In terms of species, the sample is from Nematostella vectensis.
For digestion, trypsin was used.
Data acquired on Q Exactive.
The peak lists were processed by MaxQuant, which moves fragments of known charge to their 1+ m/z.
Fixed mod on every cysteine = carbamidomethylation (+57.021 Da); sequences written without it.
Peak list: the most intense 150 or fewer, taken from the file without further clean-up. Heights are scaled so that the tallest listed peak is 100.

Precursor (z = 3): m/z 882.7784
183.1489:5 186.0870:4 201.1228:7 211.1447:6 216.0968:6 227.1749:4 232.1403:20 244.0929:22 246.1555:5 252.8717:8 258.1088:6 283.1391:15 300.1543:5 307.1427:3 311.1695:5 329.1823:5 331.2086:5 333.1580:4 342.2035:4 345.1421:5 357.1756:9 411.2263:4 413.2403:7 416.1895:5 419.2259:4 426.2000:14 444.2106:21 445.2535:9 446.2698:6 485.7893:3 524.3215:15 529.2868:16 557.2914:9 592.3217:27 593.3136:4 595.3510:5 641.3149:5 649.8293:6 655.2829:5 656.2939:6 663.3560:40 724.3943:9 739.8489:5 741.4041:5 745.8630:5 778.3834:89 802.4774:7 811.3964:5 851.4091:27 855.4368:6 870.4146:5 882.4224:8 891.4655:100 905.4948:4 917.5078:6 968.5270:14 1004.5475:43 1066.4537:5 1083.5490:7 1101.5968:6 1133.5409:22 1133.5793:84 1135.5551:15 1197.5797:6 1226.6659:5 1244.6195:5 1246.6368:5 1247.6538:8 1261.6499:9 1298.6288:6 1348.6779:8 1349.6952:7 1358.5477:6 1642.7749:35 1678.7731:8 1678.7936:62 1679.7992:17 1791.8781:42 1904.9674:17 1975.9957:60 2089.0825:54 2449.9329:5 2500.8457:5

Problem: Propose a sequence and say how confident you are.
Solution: KAGGPIAEMLDNTSQEILDAFNVGR (confidence 99%)

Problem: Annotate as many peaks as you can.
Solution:
  183.1489 internal-PI-CO
  186.0870 internal-AGG
  211.1447 internal-PI
  216.0968 internal-NT
  227.1749 internal-IL
  232.1403 y2
  258.1088 internal-QE
  283.1391 internal-AGGP
  300.1543 internal-LDA
  331.2086 y3
  342.2035 internal-ILD
  345.1421 internal-SQE
  411.2263 b5
  413.2403 internal-ILDA
  444.2106 internal-LDNT
  445.2535 y4
  524.3215 b6
  592.3217 y5
  595.3510 b7
  641.3149 b13-NH3++
  649.8293 b13++
  663.3560 y6
  724.3943 b8
  778.3834 y7
  855.4368 b9
  891.4655 y8
  968.5270 b10
  1004.5475 y9
  1083.5490 b11
  1133.5793 y10
  1197.5797 b12
  1244.6195 y11-NH3
  1261.6499 y11
  1298.6288 b13
  1348.6779 y12
  1642.7749 b16
  1678.7936 y15
  1679.7992 y15 M+1
  1791.8781 y16

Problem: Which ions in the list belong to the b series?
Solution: b5, b6, b7, b8, b9, b10, b11, b12, b13 and b16.

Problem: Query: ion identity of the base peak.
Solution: The annotation at m/z 891.4655 is y8, which stands for the last 8 residues (LDAFNVGR), charge 1+.

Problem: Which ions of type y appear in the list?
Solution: y2, y3, y4, y5, y6, y7, y8, y9, y10, y11, y12, y15 and y16.

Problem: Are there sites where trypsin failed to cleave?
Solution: 1 missed: after K1.